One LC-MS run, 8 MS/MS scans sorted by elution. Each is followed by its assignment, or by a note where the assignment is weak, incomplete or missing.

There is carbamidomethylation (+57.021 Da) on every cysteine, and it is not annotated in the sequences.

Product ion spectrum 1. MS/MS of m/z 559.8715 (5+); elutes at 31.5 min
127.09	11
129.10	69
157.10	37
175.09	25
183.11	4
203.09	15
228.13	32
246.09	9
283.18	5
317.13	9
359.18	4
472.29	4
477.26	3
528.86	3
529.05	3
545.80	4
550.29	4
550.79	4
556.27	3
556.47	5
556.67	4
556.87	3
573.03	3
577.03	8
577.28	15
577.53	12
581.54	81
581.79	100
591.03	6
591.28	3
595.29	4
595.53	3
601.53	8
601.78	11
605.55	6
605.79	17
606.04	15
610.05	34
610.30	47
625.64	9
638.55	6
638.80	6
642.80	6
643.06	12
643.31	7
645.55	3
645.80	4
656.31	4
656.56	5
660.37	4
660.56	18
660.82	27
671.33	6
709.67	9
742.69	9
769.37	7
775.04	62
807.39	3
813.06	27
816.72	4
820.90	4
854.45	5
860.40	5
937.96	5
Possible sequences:
  GVAMNPVDHPHGGGNHQHVGHSTTVPR (prob. 99%)
Monoisotopic mass: 2794.3219 Da
Backbone bonds with an ion: 14 of 26
Neutral mass: 2794.321 Da
Marked peaks:
127.09	11	n/a
129.10	69	a2
157.10	37	b2
175.09	25	n/a
183.11	4	n/a
203.09	15	n/a
228.13	32	b3
246.09	9	n/a
283.18	5	n/a
317.13	9	internal-AMN
359.18	4	b4
472.29	4	y4
477.26	3	y9^2
528.86	3	n/a
529.05	3	n/a
545.80	4	y10^2
550.29	4	n/a
550.79	4	n/a
556.27	3	prec-18^5
556.47	5	prec-17^5
556.67	4	prec-17^5 M+1
556.87	3	prec-17^5 M+2
573.03	3	n/a
577.03	8	n/a
577.28	15	n/a
577.53	12	n/a
581.54	81	n/a
581.79	100	n/a
591.03	6	n/a
591.28	3	n/a
595.29	4	n/a
595.53	3	n/a
601.53	8	n/a
601.78	11	n/a
605.55	6	n/a
605.79	17	n/a
606.04	15	n/a
610.05	34	n/a
610.30	47	n/a
625.64	9	y18^3
638.55	6	n/a
638.80	6	n/a
642.80	6	n/a
643.06	12	n/a
643.31	7	n/a
645.55	3	n/a
645.80	4	n/a
656.31	4	n/a
656.56	5	n/a
660.37	4	y6
660.56	18	n/a
660.82	27	n/a
671.33	6	y19^3
709.67	9	y20^3
742.69	9	y21^3
769.37	7	n/a
775.04	62	y22^3
807.39	3	n/a
813.06	27	y23^3
816.72	4	n/a
820.90	4	y16^2
854.45	5	y8
860.40	5	n/a
937.96	5	y18^2

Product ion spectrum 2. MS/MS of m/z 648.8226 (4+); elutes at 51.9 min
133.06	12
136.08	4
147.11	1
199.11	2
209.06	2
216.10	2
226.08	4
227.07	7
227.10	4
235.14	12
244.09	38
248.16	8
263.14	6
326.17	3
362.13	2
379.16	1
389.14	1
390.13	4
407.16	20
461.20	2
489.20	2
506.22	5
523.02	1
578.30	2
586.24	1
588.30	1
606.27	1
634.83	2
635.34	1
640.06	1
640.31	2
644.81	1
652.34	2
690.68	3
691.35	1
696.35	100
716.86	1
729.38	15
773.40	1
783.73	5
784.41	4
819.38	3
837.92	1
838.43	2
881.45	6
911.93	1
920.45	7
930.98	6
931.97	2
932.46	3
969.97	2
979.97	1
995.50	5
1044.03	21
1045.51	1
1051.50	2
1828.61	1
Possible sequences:
  DQYVPEVSELEKDKINVDQDTK (prob. 99%)
Monoisotopic mass: 2591.2603 Da
Backbone bonds with an ion: 16 of 21
Neutral mass: 2591.261 Da
Marked peaks:
133.06	12	n/a
136.08	4	Imm-Y
147.11	1	y1
199.11	2	internal-PE-28
209.06	2	n/a
216.10	2	a2
226.08	4	b2-18
227.07	7	b2-17
227.10	4	internal-PE
235.14	12	internal-YV-28
244.09	38	b2
248.16	8	y2
263.14	6	internal-YV
326.17	3	internal-VPE
362.13	2	n/a
379.16	1	a3
389.14	1	b3-18
390.13	4	b3-17
407.16	20	b3
461.20	2	n/a
489.20	2	b4-17
506.22	5	b4
523.02	1	n/a
578.30	2	n/a
586.24	1	b5-17
588.30	1	y10^2
606.27	1	y5
634.83	2	n/a
635.34	1	n/a
640.06	1	n/a
640.31	2	n/a
644.81	1	n/a
652.34	2	y11^2
690.68	3	n/a
691.35	1	n/a
696.35	100	y18^3
716.86	1	y12^2
729.38	15	y19^3
773.40	1	y13^2
783.73	5	y20^3
784.41	4	n/a
819.38	3	y7
837.92	1	y14^2
838.43	2	y14^2 M+1
881.45	6	y15^2
911.93	1	n/a
920.45	7	n/a
930.98	6	y16^2
931.97	2	n/a
932.46	3	y8
969.97	2	n/a
979.97	1	n/a
995.50	5	y17^2
1044.03	21	y18^2
1045.51	1	n/a
1051.50	2	n/a
1828.61	1	n/a

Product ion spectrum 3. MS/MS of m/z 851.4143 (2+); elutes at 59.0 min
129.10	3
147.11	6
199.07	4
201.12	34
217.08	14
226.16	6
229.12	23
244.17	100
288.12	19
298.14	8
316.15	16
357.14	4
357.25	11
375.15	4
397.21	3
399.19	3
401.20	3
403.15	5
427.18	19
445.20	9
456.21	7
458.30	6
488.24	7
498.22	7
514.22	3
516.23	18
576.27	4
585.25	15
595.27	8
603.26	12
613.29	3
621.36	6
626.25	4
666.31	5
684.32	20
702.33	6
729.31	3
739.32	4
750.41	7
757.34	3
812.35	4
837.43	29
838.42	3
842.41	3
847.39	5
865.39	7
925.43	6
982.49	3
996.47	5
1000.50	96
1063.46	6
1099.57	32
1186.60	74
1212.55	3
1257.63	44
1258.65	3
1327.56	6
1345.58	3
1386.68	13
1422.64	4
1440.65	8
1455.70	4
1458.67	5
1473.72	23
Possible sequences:
  DLSEASVYSEYTIPK (prob. 99%)
Monoisotopic mass: 1700.8145 Da
Backbone bonds with an ion: 13 of 14
Neutral mass: 1700.814 Da
Marked peaks:
129.10	3	y1-18
147.11	6	y1
199.07	4	internal-SE-18
201.12	34	a2
217.08	14	internal-SE
226.16	6	y2-18
229.12	23	b2
244.17	100	y2
288.12	19	internal-SEA
298.14	8	b3-18
316.15	16	b3
357.14	4	n/a
357.25	11	y3
375.15	4	internal-SEAS
397.21	3	n/a
399.19	3	n/a
401.20	3	internal-LSEA
403.15	5	n/a
427.18	19	b4-18
445.20	9	b4
456.21	7	n/a
458.30	6	y4
488.24	7	a5
498.22	7	b5-18
514.22	3	n/a
516.23	18	b5
576.27	4	n/a
585.25	15	b6-18
595.27	8	n/a
603.26	12	b6
613.29	3	n/a
621.36	6	y5
626.25	4	n/a
666.31	5	n/a
684.32	20	b7-18
702.33	6	b7
729.31	3	n/a
739.32	4	n/a
750.41	7	y6
757.34	3	n/a
812.35	4	n/a
837.43	29	y7
838.42	3	n/a
842.41	3	prec-18^2
847.39	5	b8-18
865.39	7	b8
925.43	6	n/a
982.49	3	y8-18
996.47	5	n/a
1000.50	96	y8
1063.46	6	b10-18
1099.57	32	y9
1186.60	74	y10
1212.55	3	n/a
1257.63	44	y11
1258.65	3	n/a
1327.56	6	b12-18
1345.58	3	b12
1386.68	13	y12
1422.64	4	n/a
1440.65	8	b13-18
1455.70	4	y13-18
1458.67	5	b13
1473.72	23	y13

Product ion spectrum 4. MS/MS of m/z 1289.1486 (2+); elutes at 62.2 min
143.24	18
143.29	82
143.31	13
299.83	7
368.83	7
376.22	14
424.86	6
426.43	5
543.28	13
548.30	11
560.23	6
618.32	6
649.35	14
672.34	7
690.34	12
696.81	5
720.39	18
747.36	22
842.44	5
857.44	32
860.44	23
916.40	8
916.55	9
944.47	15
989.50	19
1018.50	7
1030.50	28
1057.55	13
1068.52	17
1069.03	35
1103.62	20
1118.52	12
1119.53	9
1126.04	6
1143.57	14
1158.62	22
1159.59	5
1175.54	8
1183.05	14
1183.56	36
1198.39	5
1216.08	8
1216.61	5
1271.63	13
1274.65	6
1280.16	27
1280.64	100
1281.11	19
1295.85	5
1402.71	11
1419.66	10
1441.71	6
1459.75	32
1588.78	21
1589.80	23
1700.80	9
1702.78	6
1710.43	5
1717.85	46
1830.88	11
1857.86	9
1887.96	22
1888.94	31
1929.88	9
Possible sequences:
  VINDTFGIEEGLMTTVHATTATQK (prob. 99%)
Monoisotopic mass: 2576.2792 Da
Backbone bonds with an ion: 18 of 23
Neutral mass: 2576.283 Da
Marked peaks:
143.24	18	n/a
143.29	82	n/a
143.31	13	n/a
299.83	7	n/a
368.83	7	n/a
376.22	14	y3
424.86	6	n/a
426.43	5	n/a
543.28	13	b5
548.30	11	y5
560.23	6	n/a
618.32	6	n/a
649.35	14	y6
672.34	7	b6-18
690.34	12	b6
696.81	5	n/a
720.39	18	y7
747.36	22	b7
842.44	5	b8-18
857.44	32	y8
860.44	23	b8
916.40	8	n/a
916.55	9	n/a
944.47	15	y18^2
989.50	19	b9
1018.50	7	n/a
1030.50	28	n/a
1057.55	13	y10
1068.52	17	y20^2
1069.03	35	y20^2 M+1
1103.62	20	n/a
1118.52	12	b10
1119.53	9	n/a
1126.04	6	y21^2
1143.57	14	b22-17^2
1158.62	22	y11
1159.59	5	n/a
1175.54	8	b11
1183.05	14	y22^2
1183.56	36	y22^2 M+1
1198.39	5	n/a
1216.08	8	b23^2
1216.61	5	n/a
1271.63	13	b12-17
1274.65	6	n/a
1280.16	27	prec-18^2
1280.64	100	prec-17^2
1281.11	19	n/a
1295.85	5	n/a
1402.71	11	y13
1419.66	10	b13
1441.71	6	y14-18
1459.75	32	y14
1588.78	21	y15
1589.80	23	n/a
1700.80	9	y16-17
1702.78	6	n/a
1710.43	5	n/a
1717.85	46	y16
1830.88	11	y17
1857.86	9	b17
1887.96	22	y18
1888.94	31	n/a
1929.88	9	n/a

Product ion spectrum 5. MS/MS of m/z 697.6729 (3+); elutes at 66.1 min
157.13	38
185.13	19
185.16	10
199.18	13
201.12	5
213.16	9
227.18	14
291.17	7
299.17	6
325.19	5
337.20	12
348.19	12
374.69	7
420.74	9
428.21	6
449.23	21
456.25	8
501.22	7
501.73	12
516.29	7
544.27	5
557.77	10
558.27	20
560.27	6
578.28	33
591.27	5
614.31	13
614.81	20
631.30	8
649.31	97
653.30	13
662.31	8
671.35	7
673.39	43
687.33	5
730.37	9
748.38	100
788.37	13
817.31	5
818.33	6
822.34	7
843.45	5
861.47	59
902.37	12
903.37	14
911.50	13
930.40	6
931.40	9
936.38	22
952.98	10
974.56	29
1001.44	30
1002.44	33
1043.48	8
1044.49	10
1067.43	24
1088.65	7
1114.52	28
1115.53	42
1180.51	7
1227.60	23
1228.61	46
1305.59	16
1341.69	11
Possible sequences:
  MTLGLPVQAIMNCADNSGAK (prob. 90%)
Monoisotopic mass: 2089.9959 Da
Backbone bonds with an ion: 7 of 19
Neutral mass: 2089.997 Da
Marked peaks:
157.13	38	n/a
185.13	19	n/a
185.16	10	n/a
199.18	13	n/a
201.12	5	y2-17
213.16	9	n/a
227.18	14	n/a
291.17	7	n/a
299.17	6	n/a
325.19	5	n/a
337.20	12	n/a
348.19	12	n/a
374.69	7	n/a
420.74	9	n/a
428.21	6	n/a
449.23	21	n/a
456.25	8	n/a
501.22	7	n/a
501.73	12	n/a
516.29	7	b5
544.27	5	n/a
557.77	10	n/a
558.27	20	n/a
560.27	6	n/a
578.28	33	n/a
591.27	5	y6
614.31	13	n/a
614.81	20	n/a
631.30	8	n/a
649.31	97	n/a
653.30	13	n/a
662.31	8	y7
671.35	7	n/a
673.39	43	n/a
687.33	5	n/a
730.37	9	n/a
748.38	100	n/a
788.37	13	y15^2
817.31	5	n/a
818.33	6	n/a
822.34	7	y8
843.45	5	n/a
861.47	59	n/a
902.37	12	n/a
903.37	14	n/a
911.50	13	b9
930.40	6	n/a
931.40	9	n/a
936.38	22	y9
952.98	10	n/a
974.56	29	n/a
1001.44	30	n/a
1002.44	33	n/a
1043.48	8	n/a
1044.49	10	n/a
1067.43	24	y10
1088.65	7	n/a
1114.52	28	n/a
1115.53	42	n/a
1180.51	7	y11
1227.60	23	n/a
1228.61	46	n/a
1305.59	16	n/a
1341.69	11	n/a

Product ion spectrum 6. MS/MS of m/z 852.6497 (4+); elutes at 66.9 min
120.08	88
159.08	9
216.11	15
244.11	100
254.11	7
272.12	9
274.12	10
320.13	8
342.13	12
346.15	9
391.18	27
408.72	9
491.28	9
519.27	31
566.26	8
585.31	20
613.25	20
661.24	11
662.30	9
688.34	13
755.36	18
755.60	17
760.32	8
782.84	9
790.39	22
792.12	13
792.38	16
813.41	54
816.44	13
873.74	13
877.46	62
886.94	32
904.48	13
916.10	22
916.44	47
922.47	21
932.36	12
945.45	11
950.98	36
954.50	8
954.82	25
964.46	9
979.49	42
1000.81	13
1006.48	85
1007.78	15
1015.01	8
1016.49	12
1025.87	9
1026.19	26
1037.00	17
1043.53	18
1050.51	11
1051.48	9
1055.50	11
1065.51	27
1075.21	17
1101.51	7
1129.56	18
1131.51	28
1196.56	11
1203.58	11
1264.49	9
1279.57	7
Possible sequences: not identified
Neutral mass: 3406.570 Da

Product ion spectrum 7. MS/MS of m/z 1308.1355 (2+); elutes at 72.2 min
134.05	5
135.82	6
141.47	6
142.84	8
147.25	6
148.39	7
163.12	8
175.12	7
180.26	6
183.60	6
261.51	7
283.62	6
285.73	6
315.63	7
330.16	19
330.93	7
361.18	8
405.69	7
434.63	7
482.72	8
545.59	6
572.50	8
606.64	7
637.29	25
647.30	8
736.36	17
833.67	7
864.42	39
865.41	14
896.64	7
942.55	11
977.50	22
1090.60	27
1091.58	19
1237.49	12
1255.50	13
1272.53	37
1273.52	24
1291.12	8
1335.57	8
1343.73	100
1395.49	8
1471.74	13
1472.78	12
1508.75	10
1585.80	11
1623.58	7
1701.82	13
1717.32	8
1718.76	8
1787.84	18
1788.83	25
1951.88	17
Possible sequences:
  SEIFSTYSDNQPGVLIQVFEGER (prob. 90%)
Monoisotopic mass: 2614.2551 Da
Backbone bonds with an ion: 9 of 22
Neutral mass: 2614.256 Da
Marked peaks:
134.05	5	n/a
135.82	6	n/a
141.47	6	n/a
142.84	8	n/a
147.25	6	n/a
148.39	7	n/a
163.12	8	n/a
175.12	7	y1
180.26	6	n/a
183.60	6	n/a
261.51	7	n/a
283.62	6	n/a
285.73	6	n/a
315.63	7	n/a
330.16	19	b3
330.93	7	n/a
361.18	8	y3
405.69	7	n/a
434.63	7	n/a
482.72	8	n/a
545.59	6	n/a
572.50	8	n/a
606.64	7	n/a
637.29	25	y5
647.30	8	b6-18
736.36	17	y6
833.67	7	n/a
864.42	39	y7
865.41	14	n/a
896.64	7	n/a
942.55	11	n/a
977.50	22	y8
1090.60	27	y9
1091.58	19	n/a
1237.49	12	n/a
1255.50	13	b11-17
1272.53	37	b11
1273.52	24	n/a
1291.12	8	n/a
1335.57	8	n/a
1343.73	100	y12
1395.49	8	n/a
1471.74	13	n/a
1472.78	12	n/a
1508.75	10	n/a
1585.80	11	n/a
1623.58	7	n/a
1701.82	13	n/a
1717.32	8	n/a
1718.76	8	n/a
1787.84	18	n/a
1788.83	25	n/a
1951.88	17	n/a

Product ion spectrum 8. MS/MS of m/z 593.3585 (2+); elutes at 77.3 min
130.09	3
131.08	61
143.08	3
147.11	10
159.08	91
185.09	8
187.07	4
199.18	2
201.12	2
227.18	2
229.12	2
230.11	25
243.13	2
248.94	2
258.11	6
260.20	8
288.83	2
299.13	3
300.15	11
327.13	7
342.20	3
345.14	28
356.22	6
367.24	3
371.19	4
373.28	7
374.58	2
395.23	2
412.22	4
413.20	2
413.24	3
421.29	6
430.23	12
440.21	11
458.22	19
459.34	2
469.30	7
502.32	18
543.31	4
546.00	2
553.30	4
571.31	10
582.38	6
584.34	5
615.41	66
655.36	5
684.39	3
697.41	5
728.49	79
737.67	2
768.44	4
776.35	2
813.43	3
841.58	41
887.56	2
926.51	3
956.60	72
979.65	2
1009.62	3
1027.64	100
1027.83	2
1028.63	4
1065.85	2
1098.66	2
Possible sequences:
  SAADLIIELLK (prob. 99%)
Monoisotopic mass: 1184.7016 Da
Backbone bonds with an ion: 9 of 10
Neutral mass: 1184.702 Da
Marked peaks:
130.09	3	y1-17
131.08	61	a2
143.08	3	internal-AA
147.11	10	y1
159.08	91	b2
185.09	8	n/a
187.07	4	internal-AD
199.18	2	internal-LI-28
201.12	2	internal-DL-28
227.18	2	internal-LI
229.12	2	internal-DL
230.11	25	b3
243.13	2	internal-IE
248.94	2	n/a
258.11	6	internal-AAD
260.20	8	y2
288.83	2	n/a
299.13	3	n/a
300.15	11	internal-ADL
327.13	7	b4-18
342.20	3	n/a
345.14	28	b4
356.22	6	internal-IIE
367.24	3	n/a
371.19	4	internal-AADL
373.28	7	y3
374.58	2	n/a
395.23	2	n/a
412.22	4	n/a
413.20	2	n/a
413.24	3	internal-ADLI
421.29	6	y7^2
430.23	12	a5
440.21	11	b5-18
458.22	19	b5
459.34	2	n/a
469.30	7	internal-LIIE
502.32	18	y4
543.31	4	a6
546.00	2	n/a
553.30	4	b6-18
571.31	10	b6
582.38	6	n/a
584.34	5	n/a
615.41	66	y5
655.36	5	n/a
684.39	3	b7
697.41	5	n/a
728.49	79	y6
737.67	2	n/a
768.44	4	n/a
776.35	2	n/a
813.43	3	b8
841.58	41	y7
887.56	2	n/a
926.51	3	b9
956.60	72	y8
979.65	2	n/a
1009.62	3	y9-18
1027.64	100	y9
1027.83	2	n/a
1028.63	4	n/a
1065.85	2	n/a
1098.66	2	n/a

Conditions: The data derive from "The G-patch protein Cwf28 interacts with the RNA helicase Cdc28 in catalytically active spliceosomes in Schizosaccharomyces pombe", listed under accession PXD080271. The sample under study is from Schizosaccharomyces pombe. The study asks which proteins associate with the essential fission yeast G-patch protein Cwf28, to place it within the spliceosome. Native Cwf28-containing complexes were isolated by tandem affinity purification from a TAP-tagged strain and identified by LC-MS/MS. Two biological replicates were each measured in technical duplicate, with no control pulldown. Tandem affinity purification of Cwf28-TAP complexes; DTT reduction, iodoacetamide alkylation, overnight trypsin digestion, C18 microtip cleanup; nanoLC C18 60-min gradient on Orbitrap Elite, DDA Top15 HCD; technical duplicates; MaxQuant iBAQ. Sample conditions: strain: h- cwf28-TAP::KanMX4; genotype: Cwf28 C-terminally TAP-tagged; material: tandem affinity purification eluate from cells; treatment: bait: Cwf28-TAP; medium: YE + 5S, 32 °C; extract: tandem affinity purification, tryptic digest. Proteolytic enzyme: trypsin. Acquired on LTQ Orbitrap Elite with HCD.